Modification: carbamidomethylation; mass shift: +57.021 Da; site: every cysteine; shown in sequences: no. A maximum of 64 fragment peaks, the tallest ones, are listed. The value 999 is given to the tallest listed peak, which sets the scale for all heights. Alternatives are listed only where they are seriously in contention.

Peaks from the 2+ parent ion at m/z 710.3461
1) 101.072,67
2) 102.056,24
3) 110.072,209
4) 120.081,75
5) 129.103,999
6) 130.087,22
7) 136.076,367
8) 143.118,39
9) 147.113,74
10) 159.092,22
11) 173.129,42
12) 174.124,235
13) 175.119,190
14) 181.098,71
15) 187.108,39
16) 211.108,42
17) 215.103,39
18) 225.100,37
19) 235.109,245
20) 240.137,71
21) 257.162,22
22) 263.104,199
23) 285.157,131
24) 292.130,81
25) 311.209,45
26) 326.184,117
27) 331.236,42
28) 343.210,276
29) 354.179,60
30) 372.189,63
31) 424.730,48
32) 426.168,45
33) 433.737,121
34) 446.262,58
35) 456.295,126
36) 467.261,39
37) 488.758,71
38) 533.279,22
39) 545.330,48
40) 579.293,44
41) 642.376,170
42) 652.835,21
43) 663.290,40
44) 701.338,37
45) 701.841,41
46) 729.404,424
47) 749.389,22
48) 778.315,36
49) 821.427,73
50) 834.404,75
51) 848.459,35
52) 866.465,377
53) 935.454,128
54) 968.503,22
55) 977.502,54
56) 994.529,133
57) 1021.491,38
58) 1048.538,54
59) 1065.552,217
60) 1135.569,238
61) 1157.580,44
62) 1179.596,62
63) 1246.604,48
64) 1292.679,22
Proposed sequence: DFYQHSWLPAR
Probability correct: 99%
Molecular formula: C67H90N18O17 | Mass error: +3.2 ppm | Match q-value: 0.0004 | Taxon: Homo sapiens | Measured neutral mass: 1418.678 Da | Cleavage: one end was not made by the enzyme | Residues whose order the peaks leave open: P9-A10
Ions assigned: 729.404 [y6+], 866.465 [y7+], 136.076 [Imm-Y], 343.210 [y3+], 235.109 [a2+], 110.072 [Imm-H], 263.104 [b2+], 175.119 [y1+], 642.376 [y5+], 994.529 [y8+], 456.295 [y4+], 433.737 [y7++], 326.184 [y3-NH3+], 292.130 [int(YQ)], 120.081 [Imm-F], 488.758 [y8-H2O++], 101.072 [Imm-Q], 977.502 [y8-NH3+], 424.730 [y7-H2O++], 426.168 [b3+], 1157.580 [y9+], 579.293 [y9++], 701.841 [precursor-NH3++], 225.100 [int(HS)], 701.338 [precursor-H2O++], 778.315 [b6+], 848.459 [y7-H2O+], 159.092 [Imm-W], 652.835 [y10++]

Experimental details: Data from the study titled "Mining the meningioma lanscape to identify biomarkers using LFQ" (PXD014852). Sample organism: Homo sapiens. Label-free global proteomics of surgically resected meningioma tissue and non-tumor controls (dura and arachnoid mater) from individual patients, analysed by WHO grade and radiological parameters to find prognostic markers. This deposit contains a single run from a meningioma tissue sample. Sample conditions: material: brain tumor tissue; clinical group: meningioma. The enzyme used for digestion was trypsin. The spectra come from Q Exactive, and fragmentation was by HCD.